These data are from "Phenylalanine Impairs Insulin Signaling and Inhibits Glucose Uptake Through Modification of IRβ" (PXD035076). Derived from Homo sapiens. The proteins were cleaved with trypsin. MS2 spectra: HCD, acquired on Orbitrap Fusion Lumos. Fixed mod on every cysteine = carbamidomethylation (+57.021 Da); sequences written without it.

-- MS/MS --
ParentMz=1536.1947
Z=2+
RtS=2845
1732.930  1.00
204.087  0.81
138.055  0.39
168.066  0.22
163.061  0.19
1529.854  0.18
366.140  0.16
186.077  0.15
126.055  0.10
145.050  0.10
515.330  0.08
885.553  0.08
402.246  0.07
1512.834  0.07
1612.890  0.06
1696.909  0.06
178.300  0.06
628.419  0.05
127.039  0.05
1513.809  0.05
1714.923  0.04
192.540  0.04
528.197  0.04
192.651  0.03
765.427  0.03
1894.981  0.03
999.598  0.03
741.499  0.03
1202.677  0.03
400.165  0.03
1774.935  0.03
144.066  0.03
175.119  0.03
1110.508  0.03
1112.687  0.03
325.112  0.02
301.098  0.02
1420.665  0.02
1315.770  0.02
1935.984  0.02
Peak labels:
175.119: y1
402.246: y3
515.330: y4
628.419: y5
741.499: y6
885.553: y8
999.598: y9
1112.687: y10
301.098: b3-H2O
400.165: b4-H2O
138.055: ox HexNAc fragment
144.066: ox HexNAc fragment
168.066: ox HexNAc-2H2O
186.077: ox HexNAc-H2O
204.087: ox HexNAc
366.140: ox HexHexNAc
528.197: ox Hex2HexNAc
765.427: Y0++
1529.854: Y0
1732.930: Y1
Top candidate: GCTVIN[Glycan:HexNAc2Hex7]GSLIINIR at M+1 (fairly high, 90%)
PTMs: an N-glycan of composition HexNAc2Hex7 on N6
Molecular formula: C123H212N22O65S
Monoisotopic mass: 3069.3681 Da
Matched intensity: 77%
Bonds covered: 8 of 13
Source protein: Insulin receptor (INSR, P06213)
Protein positions: 359-372
Organism: Homo sapiens
Stretches of unproven order: G1-V4, G7-S8, N12-I13